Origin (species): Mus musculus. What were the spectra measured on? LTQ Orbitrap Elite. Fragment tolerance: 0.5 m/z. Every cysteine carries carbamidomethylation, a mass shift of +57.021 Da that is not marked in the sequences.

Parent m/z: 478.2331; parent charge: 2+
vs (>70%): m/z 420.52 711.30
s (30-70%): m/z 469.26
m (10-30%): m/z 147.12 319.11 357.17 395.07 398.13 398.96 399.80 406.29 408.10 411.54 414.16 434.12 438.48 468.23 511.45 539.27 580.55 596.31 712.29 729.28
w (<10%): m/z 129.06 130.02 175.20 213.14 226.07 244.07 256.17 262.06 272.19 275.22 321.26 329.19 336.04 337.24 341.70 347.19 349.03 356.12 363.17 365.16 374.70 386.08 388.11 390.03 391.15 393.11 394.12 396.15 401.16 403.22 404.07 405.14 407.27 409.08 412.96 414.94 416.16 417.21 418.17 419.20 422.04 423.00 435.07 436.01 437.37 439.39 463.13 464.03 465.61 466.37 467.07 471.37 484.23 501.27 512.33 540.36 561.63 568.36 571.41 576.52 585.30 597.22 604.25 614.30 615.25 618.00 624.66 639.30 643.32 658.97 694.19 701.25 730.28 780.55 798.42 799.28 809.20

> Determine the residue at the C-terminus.
Lysine, symbol K.

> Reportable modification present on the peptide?
Yes, it is modified: phosphorylation on S4.

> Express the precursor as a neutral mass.
954.452 Da, obtained as 2 × (m/z − 1.00728).

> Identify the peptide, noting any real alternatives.
RSLS[Phospho]LGDK 85%; else RS[Phospho]LSLGDK 10%
The peaks do not settle the modification site.

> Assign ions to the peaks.
147.12: y1
226.07: b2-H2O
262.06: y2
319.11: y3
329.19: a3
357.17: b3
414.16: y4-H2O
469.26: precursor-H2O²⁺
501.27: y5-H3PO4
539.27: b5-H3PO4
540.36: b5-H3PO4 M+1
596.31: b6-H3PO4
597.22: b6-H3PO4 M+1
614.30: y6-H3PO4
711.30: b7-H3PO4

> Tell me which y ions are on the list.
y1, y2 and y3.

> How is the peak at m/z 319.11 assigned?
Peak at m/z 319.11, assigned y3: the last 3 residues (GDK), charge 1+.

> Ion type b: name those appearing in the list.
b3.

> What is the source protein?
Synergin gamma (Synrg, Q5SV85), residues 1064 to 1071.